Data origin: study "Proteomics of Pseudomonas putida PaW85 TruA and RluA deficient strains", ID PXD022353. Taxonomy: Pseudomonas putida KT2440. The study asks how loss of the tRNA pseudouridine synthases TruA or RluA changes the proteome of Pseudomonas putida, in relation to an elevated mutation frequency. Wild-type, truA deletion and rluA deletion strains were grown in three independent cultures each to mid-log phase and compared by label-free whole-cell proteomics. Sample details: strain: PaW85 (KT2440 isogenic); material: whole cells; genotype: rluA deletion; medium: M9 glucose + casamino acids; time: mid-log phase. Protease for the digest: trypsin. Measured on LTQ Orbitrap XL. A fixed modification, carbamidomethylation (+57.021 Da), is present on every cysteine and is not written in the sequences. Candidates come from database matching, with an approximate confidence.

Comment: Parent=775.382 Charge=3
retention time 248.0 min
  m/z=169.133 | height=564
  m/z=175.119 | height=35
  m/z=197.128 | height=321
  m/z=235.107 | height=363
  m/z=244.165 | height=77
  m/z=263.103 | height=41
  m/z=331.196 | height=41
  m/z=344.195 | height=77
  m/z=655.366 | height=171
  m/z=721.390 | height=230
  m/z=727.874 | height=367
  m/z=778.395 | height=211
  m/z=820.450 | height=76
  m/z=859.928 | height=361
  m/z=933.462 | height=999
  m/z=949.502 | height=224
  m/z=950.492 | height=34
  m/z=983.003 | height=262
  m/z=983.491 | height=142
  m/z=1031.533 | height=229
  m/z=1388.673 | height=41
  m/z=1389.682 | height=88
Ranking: {"DFPVFYTPYIYFPIDDRR": "90%"}
Calculated mass: 2323.1314 Da; Matched intensity: 77%; Bonds covered: 7 of 17; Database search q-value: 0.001; Protein: LPS-assembly protein LptD (lptD, A5VXJ8); Position in protein: 296-313; Taxon: Pseudomonas putida; Measured neutral mass: 2323.124 Da; Order taken from the database: D1-F2, P8-R17
Marked peaks:
169.133: internal PV-CO
175.119: y1
197.128: internal PV
235.107: a2
263.103: b2
344.195: internal FPV
727.874: y11++
778.395: y12++
859.928: y13++
933.462: y14++
983.003: y15++
1031.533: y16++